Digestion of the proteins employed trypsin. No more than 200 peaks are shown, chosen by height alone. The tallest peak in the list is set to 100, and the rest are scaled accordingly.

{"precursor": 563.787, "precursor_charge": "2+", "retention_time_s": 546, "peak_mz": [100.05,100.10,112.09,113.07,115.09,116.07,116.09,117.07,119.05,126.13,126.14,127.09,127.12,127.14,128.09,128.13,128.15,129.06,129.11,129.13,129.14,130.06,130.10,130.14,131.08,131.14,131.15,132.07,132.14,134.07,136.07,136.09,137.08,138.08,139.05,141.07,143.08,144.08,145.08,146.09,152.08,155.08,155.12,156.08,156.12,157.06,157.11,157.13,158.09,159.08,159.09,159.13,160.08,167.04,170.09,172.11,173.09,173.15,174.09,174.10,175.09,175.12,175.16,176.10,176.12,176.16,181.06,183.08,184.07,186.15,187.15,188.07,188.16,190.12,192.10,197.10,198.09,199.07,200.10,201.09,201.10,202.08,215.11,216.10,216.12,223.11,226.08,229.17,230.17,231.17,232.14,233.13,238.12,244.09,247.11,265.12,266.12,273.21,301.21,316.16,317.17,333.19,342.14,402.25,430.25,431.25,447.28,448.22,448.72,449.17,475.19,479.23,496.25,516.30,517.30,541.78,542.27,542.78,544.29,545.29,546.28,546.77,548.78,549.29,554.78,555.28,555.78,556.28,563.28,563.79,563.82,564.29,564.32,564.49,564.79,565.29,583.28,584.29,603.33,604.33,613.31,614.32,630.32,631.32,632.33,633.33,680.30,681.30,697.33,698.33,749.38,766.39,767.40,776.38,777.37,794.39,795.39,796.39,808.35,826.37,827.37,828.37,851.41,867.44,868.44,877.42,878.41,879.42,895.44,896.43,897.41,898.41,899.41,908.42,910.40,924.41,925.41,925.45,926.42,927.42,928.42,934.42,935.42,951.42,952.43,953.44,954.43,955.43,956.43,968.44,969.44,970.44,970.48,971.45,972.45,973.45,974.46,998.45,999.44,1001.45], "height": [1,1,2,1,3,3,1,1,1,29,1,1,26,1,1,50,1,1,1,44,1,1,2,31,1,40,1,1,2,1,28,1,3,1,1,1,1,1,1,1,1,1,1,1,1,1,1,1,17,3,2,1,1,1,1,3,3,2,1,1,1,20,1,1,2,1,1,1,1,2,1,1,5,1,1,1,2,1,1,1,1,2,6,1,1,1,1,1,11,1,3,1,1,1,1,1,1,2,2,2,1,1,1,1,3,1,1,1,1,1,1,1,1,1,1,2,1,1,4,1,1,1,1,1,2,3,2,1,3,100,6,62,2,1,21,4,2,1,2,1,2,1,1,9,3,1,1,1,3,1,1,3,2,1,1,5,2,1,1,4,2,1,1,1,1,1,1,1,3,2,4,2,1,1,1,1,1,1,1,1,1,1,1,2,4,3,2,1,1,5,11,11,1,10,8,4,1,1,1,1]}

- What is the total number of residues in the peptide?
  Residues: 8.

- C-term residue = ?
  Arginine, R.

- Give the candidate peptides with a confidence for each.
  (+229.16)-AENSYTGR, probability 0.99

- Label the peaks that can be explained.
  precursor++	563.79
precursor++ M+1	564.29
tag reporter	128.13
tag reporter	129.13
tag reporter	131.14
tag reporter	130.14
tag reporter	126.13
imm(Y)	136.07
tag reporter	127.12
precursor++ M+2	564.79
y1	175.12
y1-NH3	158.09
whole tag	230.17
b4	631.32
y2-NH3	215.11
b5	794.39
y7	826.37
b3	544.29
precursor++ M+3	565.29
imm(Y) M+1	137.08
a5	766.39
y6	697.33
TG internal	159.08
y2	232.14
b6	895.44
precursor-NH3++	555.28
b4 M+1	632.33
b2	430.25
a4	603.33
imm(R-NH3)	112.09
b5 M+1	795.39
precursor-H2O++	554.78
NS internal	202.08
y3-NH3	316.16
y7 M+1	827.37
a1	273.21
y1 M+1	176.12
y1-NH3 M+1	159.09
b6 M+1	896.43
b1	301.21
tag reporter M+1	132.14
a5 M+1	767.40
b4-H2O	613.31
y5	583.28
precursor-NH3++ M+1	555.78
a2	402.25
y6-NH3	680.30
y6 M+1	698.33
b3 M+1	545.29
EN-H2O internal	226.08
a4 M+1	604.33
TG-CO internal	131.08
NS-CO internal	174.09
y1-H2O	157.11
y4	496.25
EN internal	244.09
tag reporter	129.14
NS-H2O internal	184.07
y2-NH3 M+1	216.12
a6	867.44
whole tag M+1	231.17
a3	516.30
b5 M+2	796.39
b6-NH3	878.41
TG-H2O internal	141.07
b4-H2O M+1	614.32
b6-H2O	877.42
b4 M+2	633.33
imm(R)	129.11
y6-NH3 M+1	681.30
y7 M+2	828.37
tag reporter	131.15
y5 M+1	584.29
b5-H2O	776.38
YT-H2O internal	247.11
tag reporter	127.14
b2 M+1	431.25
YT internal	265.12
a6 M+1	868.44
precursor-NH3++ M+2	556.28
NS-CO internal M+1	175.09
y4-NH3	479.23
a3 M+1	517.30
EN-CO internal	216.10
y7-H2O	808.35
y3	333.19
y3-NH3 M+1	317.17

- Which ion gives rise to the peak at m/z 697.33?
  m/z 697.33: y6, the last 6 residues (NSYTGR), charge 1+.